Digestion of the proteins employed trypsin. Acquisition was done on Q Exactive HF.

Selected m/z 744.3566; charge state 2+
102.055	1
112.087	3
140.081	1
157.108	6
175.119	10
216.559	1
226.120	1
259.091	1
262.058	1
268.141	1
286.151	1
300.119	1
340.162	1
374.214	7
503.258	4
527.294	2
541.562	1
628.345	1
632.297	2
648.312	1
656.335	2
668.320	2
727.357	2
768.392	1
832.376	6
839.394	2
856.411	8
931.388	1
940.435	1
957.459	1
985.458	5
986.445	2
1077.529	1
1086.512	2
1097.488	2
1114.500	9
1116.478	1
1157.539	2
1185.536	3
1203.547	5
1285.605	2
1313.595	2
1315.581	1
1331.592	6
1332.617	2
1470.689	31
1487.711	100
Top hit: RQLEEAEEEAQR, almost certain
Modified residues: none
Formula: C59H98N20O25
Precursor error: -1.7 ppm
Cleavages seen: 9 of 11
Measured neutral mass: 1486.699 Da
Marked peaks: 102.055 is immonium E, 112.087 is immonium R-NH3, 157.108 is y1-H2O, 175.119 is y1, 268.141 is b2-NH3, 286.151 is y2-NH3, 374.214 is y3, 503.258 is y4, 527.294 is b4, 632.297 is y5, 656.335 is b5, 832.376 is y7, 839.394 is b7-NH3, 856.411 is b7, 957.459 is a8, 985.458 is b8, 1114.500 is b9, 1157.539 is a10, 1185.536 is b10, 1203.547 is y10, 1285.605 is a11, 1313.595 is b11, 1331.592 is y11, 1487.711 is precursor